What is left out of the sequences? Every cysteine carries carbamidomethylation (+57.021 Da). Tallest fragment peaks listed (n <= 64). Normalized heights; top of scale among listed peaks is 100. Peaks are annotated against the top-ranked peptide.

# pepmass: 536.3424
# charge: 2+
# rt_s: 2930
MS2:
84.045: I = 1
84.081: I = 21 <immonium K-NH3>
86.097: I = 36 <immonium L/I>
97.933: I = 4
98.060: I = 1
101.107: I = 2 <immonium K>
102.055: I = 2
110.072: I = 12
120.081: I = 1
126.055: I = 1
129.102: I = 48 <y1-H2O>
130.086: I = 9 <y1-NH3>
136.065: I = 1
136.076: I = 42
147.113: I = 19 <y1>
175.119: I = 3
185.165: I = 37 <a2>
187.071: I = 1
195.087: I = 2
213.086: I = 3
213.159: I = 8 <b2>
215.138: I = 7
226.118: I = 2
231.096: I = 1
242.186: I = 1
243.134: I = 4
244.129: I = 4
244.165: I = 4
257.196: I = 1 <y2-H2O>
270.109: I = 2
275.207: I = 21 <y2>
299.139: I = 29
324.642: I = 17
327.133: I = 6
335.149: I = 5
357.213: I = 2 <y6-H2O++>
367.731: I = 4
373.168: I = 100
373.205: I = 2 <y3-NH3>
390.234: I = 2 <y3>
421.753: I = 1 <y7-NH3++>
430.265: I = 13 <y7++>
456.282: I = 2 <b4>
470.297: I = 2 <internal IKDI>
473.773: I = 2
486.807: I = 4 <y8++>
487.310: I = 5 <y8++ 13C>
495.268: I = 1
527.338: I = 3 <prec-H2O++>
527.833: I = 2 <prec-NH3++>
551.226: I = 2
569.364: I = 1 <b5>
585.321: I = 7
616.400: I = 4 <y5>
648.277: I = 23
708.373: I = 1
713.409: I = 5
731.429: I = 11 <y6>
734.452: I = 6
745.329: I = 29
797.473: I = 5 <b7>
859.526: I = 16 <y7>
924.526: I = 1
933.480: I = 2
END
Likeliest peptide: VIKDILDKK - 0.99
Modifications: none; Formula: C49H90N12O14; Theoretical neutral mass: 1070.6699 Da; Bond coverage: 8 of 8; Neutral mass: 1070.670 Da; Residues the ladder does not order: none

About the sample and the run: The sample is from Nematostella vectensis. Proteolysis was carried out with trypsin. Recorded with HCD fragmentation (instrument: Q Exactive).